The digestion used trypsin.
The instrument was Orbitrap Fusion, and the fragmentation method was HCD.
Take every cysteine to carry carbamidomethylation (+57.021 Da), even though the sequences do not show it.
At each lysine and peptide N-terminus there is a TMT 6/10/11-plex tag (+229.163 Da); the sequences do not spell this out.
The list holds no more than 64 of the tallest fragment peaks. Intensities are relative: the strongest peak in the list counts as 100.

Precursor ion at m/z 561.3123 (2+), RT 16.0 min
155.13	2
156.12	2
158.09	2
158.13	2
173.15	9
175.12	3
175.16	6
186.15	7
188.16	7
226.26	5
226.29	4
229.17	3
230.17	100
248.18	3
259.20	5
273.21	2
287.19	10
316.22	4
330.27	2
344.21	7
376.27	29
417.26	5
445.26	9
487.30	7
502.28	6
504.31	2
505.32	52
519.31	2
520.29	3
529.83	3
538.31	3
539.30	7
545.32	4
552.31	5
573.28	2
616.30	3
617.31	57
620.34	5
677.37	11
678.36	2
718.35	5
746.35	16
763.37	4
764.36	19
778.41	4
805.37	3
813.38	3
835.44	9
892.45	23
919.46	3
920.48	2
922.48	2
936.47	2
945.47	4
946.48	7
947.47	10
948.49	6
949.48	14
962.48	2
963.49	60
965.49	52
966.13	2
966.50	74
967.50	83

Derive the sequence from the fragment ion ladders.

Precursor m/z 561.3123 at 2+ works out to 1120.610 Da neutral mass.

y series, read from the C-terminus, starting from water plus a proton (19.018):
y1 376.27: +357.25 = K(+229.16)
y2 505.32: +129.05 = E
y3 620.34: +115.02 = D
y4 677.37: +57.03 = G
y5 778.41: +101.04 = T
y6 835.44: +57.03 = G
Last y -> MH+ (whole peptide): 286.18 = G with the terminal +229.16

b ions read from the N-terminal end; the starting point is a proton (1.007):
b1 287.19: +286.18 = G with the terminal +229.16
b2 344.21: +57.02 = G
b3 445.26: +101.05 = T
b4 502.28: +57.02 = G
b5 617.31: +115.03 = D
b6 746.35: +129.04 = E
Step from the last b ion to MH+ less water: 357.26 = K(+229.16)

It matches GGTGDEK, which is 1120.613 Da by calculation.

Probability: 99%
Peak identities: whole tag at 230.17, b5 at 617.31, y2 at 505.32, y1 at 376.27, b6 at 746.35, y4 at 677.37, b1 at 287.19, y6 at 835.44, b3 at 445.26, b2 at 344.21, y2-H2O at 487.30, b4 at 502.28, precursor-H2O^2 at 552.31, a3 at 417.26, a6 at 718.35, a1 at 259.20, y3 at 620.34, y5 at 778.41, a2 at 316.22